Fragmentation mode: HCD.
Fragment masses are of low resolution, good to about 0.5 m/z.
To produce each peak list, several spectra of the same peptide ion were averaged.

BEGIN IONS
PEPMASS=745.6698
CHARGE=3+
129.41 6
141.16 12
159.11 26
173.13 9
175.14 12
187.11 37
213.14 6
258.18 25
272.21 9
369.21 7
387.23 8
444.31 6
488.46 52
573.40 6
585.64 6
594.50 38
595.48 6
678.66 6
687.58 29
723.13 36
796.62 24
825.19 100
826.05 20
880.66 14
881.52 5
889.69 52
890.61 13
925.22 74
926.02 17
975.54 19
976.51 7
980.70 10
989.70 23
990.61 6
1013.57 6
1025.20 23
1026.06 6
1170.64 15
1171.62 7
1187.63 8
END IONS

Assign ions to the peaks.
175.14 -> y1 +R | 444.31 -> y3 +LR | 573.40 -> y4 +E | 975.54 -> y8 | 488.46 -> y8 2+ | 1187.63 -> y10 +PD | 594.50 -> y10 2+ | 687.58 -> y11 2+ +W | 723.13 -> y12 2+ +A | 796.62 -> y13 2+ +F | 825.19 -> y14 2+ +G | 889.69 -> y15 2+ +E | 925.22 -> y16 2+ +A | 989.70 -> y17 2+ +E | 1025.20 -> y18 2+ +A | 187.11 -> b2 +GE | 258.18 -> b3 +A | 387.23 -> b4 +E | 1170.64 -> y10-NH3 | 880.66 -> y15-H2O 2+ | 980.70 -> y17-H2O 2+ | 369.21 -> b4-H2O | 159.11 -> imm W | 976.51 -> y8 13C | 1171.62 -> y10-NH3 13C

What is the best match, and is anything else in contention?
#1 GEAEAEGFAWPDGSEEELRR: 99%

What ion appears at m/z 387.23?
At m/z 387.23 the ion is b4, which denotes the first 4 residues (GEAE), charge 1+.

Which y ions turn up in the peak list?
y1, y3, y4, y8, y10, y11, y12, y13, y14, y15, y16, y17 and y18.

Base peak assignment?
Peak m/z 825.19 -> y14 2+: the last 14 residues (GFAWPDGSEEELRR), charge 2+.